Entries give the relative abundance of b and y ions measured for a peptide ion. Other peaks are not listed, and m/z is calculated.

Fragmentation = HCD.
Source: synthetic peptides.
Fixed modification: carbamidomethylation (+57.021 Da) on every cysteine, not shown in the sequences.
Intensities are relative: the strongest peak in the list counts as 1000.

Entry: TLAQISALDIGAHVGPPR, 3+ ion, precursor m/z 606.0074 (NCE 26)
215.139|490 = b2+
286.176|140 = b3+
331.690|20 = y6++
369.224|80 = y3+
395.720|30 = y8++
414.235|190 = b4+
426.246|150 = y4+
452.262|130 = y9++
509.775|90 = y10++
525.314|70 = y5+
527.319|80 = b5+
566.317|170 = y11++
601.836|180 = y12++
614.351|10 = b6+
645.352|1000 = y13++
646.354|190 = b13++
662.373|60 = y6+
701.894|710 = y14++
733.410|40 = y7+
765.923|220 = y15++
790.432|190 = y8+
801.442|790 = y16++
903.516|70 = y9+
1018.543|90 = y10+
1131.627|30 = y11+
1202.664|20 = y12+
1289.696|30 = y13+

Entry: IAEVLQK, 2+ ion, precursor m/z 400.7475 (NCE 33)
147.113|460 = y1+
185.128|340 = b2+
244.166|40 = y4++
275.171|420 = y2+
314.171|90 = b3+
388.255|510 = y3+
413.239|200 = b4+
487.324|330 = y4+
616.366|470 = y5+
687.404|1000 = y6+

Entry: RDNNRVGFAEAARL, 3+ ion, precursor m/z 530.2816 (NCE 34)
132.102|237 = y1+
272.135|373 = b2+
288.203|34 = y2+
315.682|34 = y6++
328.665|559 = b5++
359.240|85 = y3+
378.199|51 = b6++
386.178|136 = b3+
406.710|68 = b7++
430.277|491 = y4+
480.244|136 = b8++
500.221|153 = b4+
515.763|220 = b9++
545.312|51 = y10++
559.320|424 = y5+
580.284|1000 = b10++
615.802|610 = b11++
630.357|542 = y6+
651.321|559 = b12++
659.355|491 = y12++
716.868|339 = y13++
777.425|169 = y7+
834.447|491 = y8+
933.515|220 = y9+

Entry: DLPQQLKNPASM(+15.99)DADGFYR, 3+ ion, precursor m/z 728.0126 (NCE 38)
175.119|280 = y1+
229.118|90 = b2+
338.182|70 = y2+
485.251|30 = y3+
542.272|1000 = y4+
582.288|40 = b5+
623.264|100 = y11++
657.299|260 = y5+
728.336|620 = y6+
744.333|20 = y13++
843.363|380 = y7+
937.510|70 = b8+
990.399|60 = y8+
1077.431|180 = y9+
1245.521|130 = y11+
1359.563|20 = y12+

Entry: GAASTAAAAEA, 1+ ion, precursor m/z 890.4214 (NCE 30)
200.103|231 = b3+
287.135|169 = b4+
388.183|231 = b5+
432.209|169 = y5+
459.220|692 = b6+
530.257|984 = b7+
601.294|1000 = b8+
672.331|431 = b9+
801.374|261 = b10+

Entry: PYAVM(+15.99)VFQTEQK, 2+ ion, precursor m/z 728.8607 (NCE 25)
147.113|160 = y1+
261.123|770 = b2+
275.171|250 = y2+
332.160|1000 = b3+
404.214|110 = y3+
431.229|470 = b4+
505.262|280 = y4+
513.750|60 = y8++
563.284|20 = y9++
578.264|300 = b5+
598.803|40 = y10++
633.320|240 = y5+
677.333|310 = b6+
680.334|120 = y11++
780.389|580 = y6+
824.401|120 = b7+
879.457|390 = y7+
952.460|140 = b8+
1026.492|710 = y8+
1053.507|70 = b9+
1125.561|400 = y9+
1182.550|90 = b10+
1196.598|620 = y10+
1310.609|60 = b11+
1359.661|100 = y11+

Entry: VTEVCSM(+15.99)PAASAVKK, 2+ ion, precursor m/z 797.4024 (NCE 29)
147.113|100 = y1+
201.123|260 = b2+
275.208|190 = y2+
330.166|400 = b3+
374.276|60 = y3+
429.234|180 = b4+
445.313|70 = y4+
532.345|150 = y5+
583.289|190 = y11++
589.265|40 = b5+
603.382|100 = y6+
632.823|200 = y12++
674.420|30 = y7+
676.297|50 = b6+
697.344|160 = y13++
747.868|180 = y14++
771.472|1000 = y8+
823.332|90 = b7+
918.508|160 = y9+
991.422|30 = b9+
1005.540|350 = y10+
1165.570|590 = y11+
1264.639|160 = y12+
1319.597|20 = b13+
1393.681|100 = y13+

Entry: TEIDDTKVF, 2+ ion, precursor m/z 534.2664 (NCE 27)
166.086|170 = y1+
231.098|1000 = b2+
265.155|60 = y2+
344.182|70 = b3+
393.250|50 = y3+
402.193|10 = b7++
419.221|70 = y7++
451.727|10 = b8++
459.209|20 = b4+
494.297|90 = y4+
574.235|20 = b5+
609.324|100 = y5+
675.283|50 = b6+
724.351|390 = y6+
803.378|60 = b7+
837.435|650 = y7+
902.447|100 = b8+
966.478|30 = y8+

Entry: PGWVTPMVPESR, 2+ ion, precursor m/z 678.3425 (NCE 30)
155.081|70 = b2+
175.119|40 = y1+
262.151|70 = y2+
341.161|390 = b3+
408.208|30 = y7++
440.229|170 = b4+
458.731|10 = y8++
488.246|170 = y4+
541.277|110 = b5+
587.315|30 = y5+
718.355|30 = y6+
815.408|1000 = y7+
868.439|30 = b8+
916.456|610 = y8+
1015.524|260 = y9+
1201.603|30 = y10+
1258.625|80 = y11+

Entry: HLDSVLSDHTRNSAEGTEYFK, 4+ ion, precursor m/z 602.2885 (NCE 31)
147.113|567 = y1+
251.150|633 = b2+
294.181|467 = y2+
366.177|167 = b3+
453.209|333 = b4+
457.245|267 = y3+
459.229|33 = b12+++
488.239|233 = b13+++
511.918|167 = b14+++
513.911|333 = y13+++
552.278|700 = b5+
553.267|267 = b10++
554.933|300 = b15+++
573.940|133 = b16+++
581.264|200 = y15+++
586.287|100 = y4+
607.622|133 = b17+++
618.959|133 = y16+++
650.636|300 = b18+++
651.310|267 = y11++
665.362|233 = b6+
680.992|67 = y18+++
687.335|133 = y5+
688.339|67 = b12++
701.833|433 = y12++
719.335|333 = y19+++
731.855|33 = b13++
744.356|433 = y6+
757.029|67 = y20+++
767.374|133 = b14++
770.363|567 = y13++
827.876|333 = y14++
831.895|67 = b15++
860.406|167 = b16++
867.421|267 = b8+
871.392|1000 = y15++
873.399|233 = y7+
910.930|167 = b17++
927.935|300 = y16++
944.436|33 = y8+
975.451|400 = b18++

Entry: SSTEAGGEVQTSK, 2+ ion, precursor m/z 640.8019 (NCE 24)
147.113|110 = y1+
175.071|30 = b2+
234.145|70 = y2+
276.119|20 = b3+
335.193|150 = y3+
405.162|130 = b4+
463.251|110 = y4+
476.199|150 = b5+
503.246|20 = y10++
533.220|40 = b6+
553.770|280 = y11++
562.320|110 = y5+
597.286|30 = y12++
748.384|220 = y7+
805.405|1000 = y8+
876.442|770 = y9+
1005.485|310 = y10+
1106.532|30 = y11+